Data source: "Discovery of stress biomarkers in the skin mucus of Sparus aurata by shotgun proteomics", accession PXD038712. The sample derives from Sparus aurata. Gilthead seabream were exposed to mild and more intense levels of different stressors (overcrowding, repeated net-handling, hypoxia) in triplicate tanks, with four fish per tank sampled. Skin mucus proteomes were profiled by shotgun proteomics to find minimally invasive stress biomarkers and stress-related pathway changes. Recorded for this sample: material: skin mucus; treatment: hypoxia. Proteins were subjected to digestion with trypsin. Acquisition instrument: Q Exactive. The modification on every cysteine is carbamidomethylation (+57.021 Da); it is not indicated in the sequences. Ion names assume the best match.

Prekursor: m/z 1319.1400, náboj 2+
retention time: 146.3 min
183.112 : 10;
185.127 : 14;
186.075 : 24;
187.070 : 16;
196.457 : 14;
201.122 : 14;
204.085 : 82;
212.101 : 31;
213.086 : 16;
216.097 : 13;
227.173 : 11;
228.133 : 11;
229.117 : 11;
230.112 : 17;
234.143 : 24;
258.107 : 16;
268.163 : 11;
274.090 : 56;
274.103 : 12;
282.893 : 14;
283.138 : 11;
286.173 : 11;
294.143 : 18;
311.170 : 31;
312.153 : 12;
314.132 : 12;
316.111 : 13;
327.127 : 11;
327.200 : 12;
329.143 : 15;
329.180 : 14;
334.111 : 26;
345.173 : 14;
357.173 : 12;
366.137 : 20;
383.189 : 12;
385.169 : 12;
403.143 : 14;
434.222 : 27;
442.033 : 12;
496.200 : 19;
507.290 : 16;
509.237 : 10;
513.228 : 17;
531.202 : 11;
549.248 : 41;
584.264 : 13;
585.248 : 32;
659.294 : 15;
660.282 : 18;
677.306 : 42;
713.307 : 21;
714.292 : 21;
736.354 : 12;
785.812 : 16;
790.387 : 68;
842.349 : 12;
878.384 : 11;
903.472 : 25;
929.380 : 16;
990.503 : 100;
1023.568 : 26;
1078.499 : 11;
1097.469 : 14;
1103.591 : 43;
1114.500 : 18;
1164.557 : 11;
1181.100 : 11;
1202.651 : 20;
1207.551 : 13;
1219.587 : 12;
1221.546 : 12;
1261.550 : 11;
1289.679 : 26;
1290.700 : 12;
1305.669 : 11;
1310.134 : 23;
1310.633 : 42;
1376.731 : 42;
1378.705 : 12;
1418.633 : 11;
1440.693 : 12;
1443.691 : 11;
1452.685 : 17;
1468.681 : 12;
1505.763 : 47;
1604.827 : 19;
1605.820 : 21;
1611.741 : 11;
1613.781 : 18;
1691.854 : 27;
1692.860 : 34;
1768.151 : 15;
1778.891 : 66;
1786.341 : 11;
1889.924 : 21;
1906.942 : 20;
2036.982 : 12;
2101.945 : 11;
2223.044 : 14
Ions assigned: 234.143 (y2), 434.222 (y4), 549.248 (y5), 677.306 (y6), 790.387 (y7), 903.472 (y8), 990.503 (y9), 1103.591 (y10), 1202.651 (y11), 1289.679 (y12), 1376.731 (y13), 1505.763 (y14), 1604.827 (y15), 1691.854 (y16), 1778.891 (y17), 1906.942 (y18), 230.112 (b2), 329.180 (b3), 1261.550 (b12), 345.173 (y3-H2O), 659.294 (y6-H2O), 660.282 (y6-NH3), 1889.924 (y18-NH3), 212.101 (b2-H2O), 213.086 (b2-NH3), 311.170 (b3-H2O), 312.153 (b3-NH3), 513.228 (b5-H2O), 584.264 (b6-H2O), 585.248 (b6-NH3), 713.307 (b7-H2O), 714.292 (b7-NH3), 842.349 (b8-NH3), 929.380 (b9-NH3), 1114.500 (b11-H2O), 1310.134 (p-H2O++), 1310.633 (p-NH3++), 183.112 (int TV-H2O), 187.070 (int DA), 201.122 (int TV), 216.097 (int QS), 227.173 (int LL), 229.117 (int VE), 258.107 (int EQ), 274.103 (int SDA), 316.111 (int DAE), 329.143 (int AEQ), 357.173 (int LQD), 403.143 (int SDAE), 1605.820 (y15 13C), 1692.860 (y16 13C)
First choice: QTVSDAEQSSVESSVISLLQDAESK
Match probability: 0.99
Other contenders: none
Calculated mass: 2636.2665 Da
Intensity explained: 62%
Bonds covered: 18 of 24
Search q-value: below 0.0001
Protein's organism: Sparus aurata
Observed mass: 2636.265 Da